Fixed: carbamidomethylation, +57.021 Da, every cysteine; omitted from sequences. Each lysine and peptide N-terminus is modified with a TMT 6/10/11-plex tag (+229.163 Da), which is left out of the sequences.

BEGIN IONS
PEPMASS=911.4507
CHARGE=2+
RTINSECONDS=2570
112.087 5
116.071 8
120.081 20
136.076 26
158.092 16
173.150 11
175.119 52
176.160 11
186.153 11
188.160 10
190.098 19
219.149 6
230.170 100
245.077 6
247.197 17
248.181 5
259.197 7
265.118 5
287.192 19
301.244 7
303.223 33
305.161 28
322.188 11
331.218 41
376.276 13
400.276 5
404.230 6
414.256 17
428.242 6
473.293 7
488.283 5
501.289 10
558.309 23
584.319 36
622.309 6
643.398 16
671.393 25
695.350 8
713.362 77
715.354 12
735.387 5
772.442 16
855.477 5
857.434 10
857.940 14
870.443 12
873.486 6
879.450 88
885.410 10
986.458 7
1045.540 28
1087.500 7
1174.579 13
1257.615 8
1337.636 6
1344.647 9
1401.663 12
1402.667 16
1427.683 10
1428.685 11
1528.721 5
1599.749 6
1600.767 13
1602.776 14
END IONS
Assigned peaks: 175.119 = y1 +R, 322.188 = y2 +F, 584.319 = y4 +YV, 713.362 = y5 +E, 885.410 = y7 +GD, 986.458 = y8 +T, 1087.500 = y9 +T, 1257.615 = y11 +GL, 1344.647 = y12 +S, 331.218 = b1 +T, 622.309 = b4 +M[Oxidation]SG, 735.387 = b5 +L, 158.092 = y1-NH3, 305.161 = y2-NH3, 404.230 = y3-NH3, 695.350 = y5-H2O, 1427.683 = y13-CH4SO, 414.256 = b2-CH4SO, 501.289 = b3-CH4SO, 558.309 = b4-CH4SO, 671.393 = b5-CH4SO, 772.442 = b6-CH4SO, 873.486 = b7-CH4SO, 1045.540 = b9-CH4SO, 1174.579 = b10-CH4SO, 1337.636 = b11-CH4SO, 303.223 = a1, 879.450 = precursor-CH4SO^2+, 112.087 = Imm-R-NH3, 120.081 = Imm-F, 136.076 = Imm-Y, 230.170 = cleaved tag, 1428.685 = y13-CH4SO iso1
Rank 1: TM[Oxidation]SGLTTGDEYVFR, 99%
Precursor mass error: +2.8 ppm | Bond coverage: 11 of 13 | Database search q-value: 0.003 | Cleavage: one end was not made by the enzyme

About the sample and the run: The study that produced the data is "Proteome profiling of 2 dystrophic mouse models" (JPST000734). The sample material stems from Mus musculus. The sample: strain: C57BL/6 background; material: tibialis anterior muscle; health: mixed: healthy and Duchenne muscular dystrophy models; time: 80 weeks of age; multiplexed genotypes: wild type, mdx, mdx52 (3 mice each); fraction: IEF fraction 39. Enzyme used for proteolysis: trypsin. Recorded with HCD fragmentation (instrument: Q Exactive).